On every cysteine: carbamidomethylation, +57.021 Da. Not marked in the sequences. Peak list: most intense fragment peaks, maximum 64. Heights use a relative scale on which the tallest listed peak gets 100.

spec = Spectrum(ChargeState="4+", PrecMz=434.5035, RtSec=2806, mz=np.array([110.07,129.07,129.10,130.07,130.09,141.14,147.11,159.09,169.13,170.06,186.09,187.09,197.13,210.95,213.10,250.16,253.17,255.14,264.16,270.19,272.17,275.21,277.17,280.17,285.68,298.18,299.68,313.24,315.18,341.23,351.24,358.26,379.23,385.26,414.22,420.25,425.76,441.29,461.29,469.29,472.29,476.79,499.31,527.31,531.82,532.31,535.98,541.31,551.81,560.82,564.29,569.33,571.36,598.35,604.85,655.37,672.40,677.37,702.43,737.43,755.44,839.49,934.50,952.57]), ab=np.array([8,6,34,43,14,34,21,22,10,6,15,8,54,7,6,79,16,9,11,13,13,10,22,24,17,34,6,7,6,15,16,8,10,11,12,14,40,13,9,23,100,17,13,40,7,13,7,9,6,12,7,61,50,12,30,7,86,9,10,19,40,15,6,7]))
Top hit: LRAWAGQLHQLWKK 99%
PTMs: none | Precursor mass error: +0.4 ppm | Intensity explained: 35% | Protein: Trehalase (TREH, O43280) | Position in protein: 124-137 | Precursor neutral mass: 1733.985 Da | Stretches of unproven order: Q10-L11
Assigned peaks: 569.33: y9^2; 527.31: b4; 129.10: y1-18; 604.85: y10^2; 159.09: imm W; 147.11: y1; 476.79: y7^2; 253.17: b2-17; 839.49: y6; 341.23: b3; 420.25: y6^2; 130.09: y1-17; 270.19: b2; 532.31: y8-17^2; 499.31: a4; 598.35: b5; 414.22: int. RAW; 560.82: y9-17^2; 264.16: b4^2; 702.43: y5; 275.21: y2; 461.29: y3; 541.31: y13^3; 110.07: imm H; 655.37: b6; 952.57: y7; 313.24: a3; 299.68: b5^2

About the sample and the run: This one is from Homo sapiens. Enzymatic digestion was performed using trypsin. Spectra were acquired by HCD fragmentation.